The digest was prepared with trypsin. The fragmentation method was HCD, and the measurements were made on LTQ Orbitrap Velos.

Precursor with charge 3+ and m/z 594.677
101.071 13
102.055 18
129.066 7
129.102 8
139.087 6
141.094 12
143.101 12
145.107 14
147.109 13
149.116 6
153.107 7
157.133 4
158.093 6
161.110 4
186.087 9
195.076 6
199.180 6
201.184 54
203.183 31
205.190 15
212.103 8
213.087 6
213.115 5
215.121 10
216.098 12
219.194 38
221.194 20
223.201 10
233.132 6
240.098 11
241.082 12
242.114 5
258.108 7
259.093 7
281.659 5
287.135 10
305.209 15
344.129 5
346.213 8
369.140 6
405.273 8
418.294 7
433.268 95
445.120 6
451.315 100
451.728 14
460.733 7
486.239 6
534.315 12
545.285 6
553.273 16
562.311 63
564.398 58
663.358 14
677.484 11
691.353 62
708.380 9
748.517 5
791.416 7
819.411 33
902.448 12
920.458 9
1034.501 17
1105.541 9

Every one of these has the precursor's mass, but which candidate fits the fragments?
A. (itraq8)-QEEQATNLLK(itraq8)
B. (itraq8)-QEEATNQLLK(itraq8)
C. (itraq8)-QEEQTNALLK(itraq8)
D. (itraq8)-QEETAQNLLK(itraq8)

Which one? C, (itraq8)-QEEQTNALLK(itraq8).

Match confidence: high
Peaks accounted for:
y1 451.315
b1 433.268
b2 562.311
b3 691.353
y2 564.398
b4 819.411
immonium E 102.055
b6 1034.501
cleaved tag 305.209
a3 663.358
immonium Q 101.071
internal TN 216.098
internal EE-H2O 241.082
b5-H2O 902.448
a2 534.315
internal EQ-H2O 240.098
y3 677.484
internal TNA 287.135
internal NA 186.087
b5 920.458
b7 1105.541
a1 405.273
a4 791.416
internal EQ 258.108
internal EE 259.093
b2-NH3 545.285
internal NA-CO 158.093
y4 748.517